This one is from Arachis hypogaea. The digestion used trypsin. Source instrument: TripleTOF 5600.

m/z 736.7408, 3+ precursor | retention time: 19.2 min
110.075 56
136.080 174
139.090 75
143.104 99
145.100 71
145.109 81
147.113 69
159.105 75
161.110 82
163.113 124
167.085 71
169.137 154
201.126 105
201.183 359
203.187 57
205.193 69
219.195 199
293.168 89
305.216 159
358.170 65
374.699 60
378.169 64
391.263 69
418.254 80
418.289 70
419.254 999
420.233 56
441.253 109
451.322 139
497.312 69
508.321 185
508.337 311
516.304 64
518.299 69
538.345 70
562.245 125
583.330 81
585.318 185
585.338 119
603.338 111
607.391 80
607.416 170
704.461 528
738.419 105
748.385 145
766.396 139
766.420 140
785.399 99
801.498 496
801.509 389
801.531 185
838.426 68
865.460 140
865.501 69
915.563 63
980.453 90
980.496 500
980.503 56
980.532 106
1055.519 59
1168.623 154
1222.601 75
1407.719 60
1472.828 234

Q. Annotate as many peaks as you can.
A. 451.322 -> y1; 508.337 -> y2; 607.416 -> y3; 704.461 -> y4; 801.509 -> y5; 915.563 -> y6; 419.254 -> b1; 516.304 -> b2; 603.338 -> b3; 766.396 -> b4; 865.460 -> b5; 980.496 -> b6; 1222.601 -> b8; 1407.719 -> b10; 585.338 -> b3-H2O; 748.385 -> b4-H2O; 391.263 -> a1; 562.245 -> int. PSYVD

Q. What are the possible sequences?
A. [+304.2054]-NPSYVDLEANPPVGK[+304.2054]
Assignment confidence: confident

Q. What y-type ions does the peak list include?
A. y1, y2, y3, y4, y5 and y6.

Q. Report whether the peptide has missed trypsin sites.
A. No missed cleavages.

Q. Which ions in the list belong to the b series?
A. b1, b2, b3, b4, b5, b6, b8 and b10.

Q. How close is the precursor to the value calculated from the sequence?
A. The calculated value is m/z 736.7422, and the resulting error is -1.9 ppm.